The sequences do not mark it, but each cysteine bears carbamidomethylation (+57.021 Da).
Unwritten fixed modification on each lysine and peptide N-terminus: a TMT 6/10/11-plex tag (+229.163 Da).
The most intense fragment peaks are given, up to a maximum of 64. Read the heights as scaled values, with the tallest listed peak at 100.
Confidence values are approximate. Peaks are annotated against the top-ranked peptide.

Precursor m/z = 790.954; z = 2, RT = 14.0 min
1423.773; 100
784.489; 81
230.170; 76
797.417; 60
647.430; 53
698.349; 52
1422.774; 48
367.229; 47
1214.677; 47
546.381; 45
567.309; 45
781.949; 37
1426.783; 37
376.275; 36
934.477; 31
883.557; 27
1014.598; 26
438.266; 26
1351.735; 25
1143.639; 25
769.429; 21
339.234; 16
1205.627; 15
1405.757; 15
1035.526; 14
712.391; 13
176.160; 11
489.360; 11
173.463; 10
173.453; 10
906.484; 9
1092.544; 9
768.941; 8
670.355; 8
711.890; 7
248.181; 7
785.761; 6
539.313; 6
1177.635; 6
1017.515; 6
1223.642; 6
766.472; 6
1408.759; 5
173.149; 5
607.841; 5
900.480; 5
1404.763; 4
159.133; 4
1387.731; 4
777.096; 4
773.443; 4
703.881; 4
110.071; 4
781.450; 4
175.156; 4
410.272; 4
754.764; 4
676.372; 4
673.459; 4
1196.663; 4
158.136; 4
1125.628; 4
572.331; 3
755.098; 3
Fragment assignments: y1 at 376.275, y2 at 489.360, y3 at 546.381, y4 at 647.430, y5 at 784.489, y6 at 883.557, y7 at 1014.598, y8 at 1143.639, y9 at 1214.677, y9 2+ at 607.841, b1 at 367.229, b2 at 438.266, b3 at 567.309, b4 at 698.349, b5 at 797.417, b6 at 934.477, b7 at 1035.526, b8 at 1092.544, b9 at 1205.627, y5-H2O at 766.472, y8-H2O at 1125.628, y9-H2O at 1196.663, b7-H2O at 1017.515, a1 at 339.234, a2 at 410.272, a3 at 539.313, a4 at 670.355, a6 at 906.484, a9 at 1177.635, prec-H2O 2+ at 781.949, H immonium at 110.071, tag ion at 230.170
Putative IDs:
- HAEMVHTGLK, probability 0.99
Elemental formula: C64[13C]8H119N17[15N]2O18S | Source protein: Adenylyl cyclase-associated protein 1 (CAP1, Q01518) | Location: 72-81

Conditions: The sample originates from Homo sapiens. The sample: material: sperm from semen; clinical group: normal. The digest was prepared with trypsin. How were the spectra acquired? On Orbitrap Fusion, using HCD.